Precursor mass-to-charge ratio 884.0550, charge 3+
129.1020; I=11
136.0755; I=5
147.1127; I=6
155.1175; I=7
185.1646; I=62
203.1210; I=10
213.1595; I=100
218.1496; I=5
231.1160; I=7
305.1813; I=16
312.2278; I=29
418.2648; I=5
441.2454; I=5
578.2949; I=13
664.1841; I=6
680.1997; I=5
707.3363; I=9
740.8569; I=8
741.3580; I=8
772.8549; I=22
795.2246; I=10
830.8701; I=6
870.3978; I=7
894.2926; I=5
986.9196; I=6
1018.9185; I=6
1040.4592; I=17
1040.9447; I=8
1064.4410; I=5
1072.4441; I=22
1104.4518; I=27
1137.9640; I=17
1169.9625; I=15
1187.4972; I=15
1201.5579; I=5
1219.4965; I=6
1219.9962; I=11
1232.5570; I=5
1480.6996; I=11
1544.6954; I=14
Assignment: VLVMGDM(+15.99)NDDPTNKSM(+15.99)YEC(+57.02)LSAK, low, 60% / VLVM(+15.99)GDMNDDPTNKSM(+15.99)YEC(+57.02)LSAK, very low, 35%
The peaks do not settle the modification site.
Observed mass: 2649.143 Da
Interpreted peaks for the leading candidate: 147.11 [y1 +K]; 218.15 [y2 +A]; 305.18 [y3 +S]; 418.26 [y4 +L]; 578.29 [y5 +C(+57.02)]; 707.34 [y6 +E]; 870.40 [y7 +Y]; 1232.56 [y10 +KSM(+15.99)]; 1544.70 [y13 +PTN]; 772.85 [y13^2]; 1169.96 [y20^2]; 1219.50 [y21^2 +V]; 213.16 [b2 +VL]; 312.23 [b3 +V]; 129.10 [y1-18]; 1480.70 [y13-64]; 740.86 [y13-64^2]; 1137.96 [y20-64^2]; 1187.50 [y21-64^2]; 185.16 [a2]; 203.12 [int VM-28]; 231.12 [int VM]; 441.25 [int PTNK]; 136.08 [immonium Y]; 741.36 [y13-64^2 13C]; 1220.00 [y21^2 13C]

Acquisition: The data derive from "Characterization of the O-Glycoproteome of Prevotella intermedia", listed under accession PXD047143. Sample from Prevotella intermedia ATCC 25611 = DSM 20706. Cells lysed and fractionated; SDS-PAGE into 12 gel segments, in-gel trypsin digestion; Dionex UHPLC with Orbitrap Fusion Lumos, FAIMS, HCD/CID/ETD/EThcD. Sample details: strain: ATCC 25611. The enzyme used for digestion was trypsin. Measured on Orbitrap Fusion Lumos.